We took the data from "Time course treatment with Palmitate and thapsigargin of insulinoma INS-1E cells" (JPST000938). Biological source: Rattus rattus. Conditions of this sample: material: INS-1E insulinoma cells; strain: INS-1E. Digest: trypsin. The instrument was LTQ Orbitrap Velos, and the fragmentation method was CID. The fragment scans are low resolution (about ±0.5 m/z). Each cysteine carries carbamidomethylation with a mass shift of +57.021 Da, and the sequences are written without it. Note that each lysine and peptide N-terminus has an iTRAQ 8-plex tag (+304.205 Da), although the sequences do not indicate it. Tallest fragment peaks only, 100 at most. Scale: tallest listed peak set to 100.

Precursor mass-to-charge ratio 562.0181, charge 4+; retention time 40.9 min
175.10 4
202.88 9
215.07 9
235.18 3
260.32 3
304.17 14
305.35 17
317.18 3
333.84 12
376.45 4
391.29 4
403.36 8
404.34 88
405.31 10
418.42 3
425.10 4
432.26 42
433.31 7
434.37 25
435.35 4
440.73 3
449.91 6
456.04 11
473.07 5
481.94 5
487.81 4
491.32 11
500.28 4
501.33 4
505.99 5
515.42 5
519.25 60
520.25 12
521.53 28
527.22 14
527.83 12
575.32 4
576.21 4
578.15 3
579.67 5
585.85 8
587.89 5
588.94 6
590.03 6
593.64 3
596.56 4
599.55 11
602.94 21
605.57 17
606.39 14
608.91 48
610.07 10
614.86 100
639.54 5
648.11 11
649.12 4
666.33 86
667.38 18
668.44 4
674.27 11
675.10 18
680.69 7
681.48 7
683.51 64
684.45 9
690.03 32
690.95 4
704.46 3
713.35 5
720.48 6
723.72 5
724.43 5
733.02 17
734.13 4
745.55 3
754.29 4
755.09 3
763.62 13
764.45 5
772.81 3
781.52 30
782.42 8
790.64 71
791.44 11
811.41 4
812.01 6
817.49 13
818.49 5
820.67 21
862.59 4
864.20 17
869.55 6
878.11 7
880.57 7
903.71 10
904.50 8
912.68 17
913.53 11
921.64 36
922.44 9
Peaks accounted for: 175.10 = y_1, 304.17 = y_2, 432.26 = y_3, 519.25 = y_4, 666.33 = y_5, 333.84 = y_5++, 690.03 = y_11++, 763.62 = y_12++, 820.67 = y_13++, 921.64 = y_15++, 614.86 = y_15+++, 404.34 = b_1, 491.32 = b_2, 720.48 = b_4, 683.51 = b_9++, 733.02 = b_10++, 790.64 = b_11++, 864.20 = b_12++, 781.52 = y_6 or b_11-H2O++, 405.31 = b_1 isotope, 433.31 = y_3 isotope, 520.25 = y_4 isotope, 667.38 = y_5 isotope
Best match: VSDNM[Oxidation]THLM[Oxidation]VDFSQER
Reliability: almost certain
Elemental formula: C86[13C]7H149N26[15N]O33S2; Precursor mass error: -1.1 ppm; Backbone bonds with an ion: 12 of 15; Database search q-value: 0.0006; Protein match: Fibronectin type III and SPRY domain containing 1-like (Fsd1l, A0A0G2JZ60); Position in protein: 138-153; Precursor neutral mass: 2244.043 Da; Order not fixed by the main ion series: T6-M9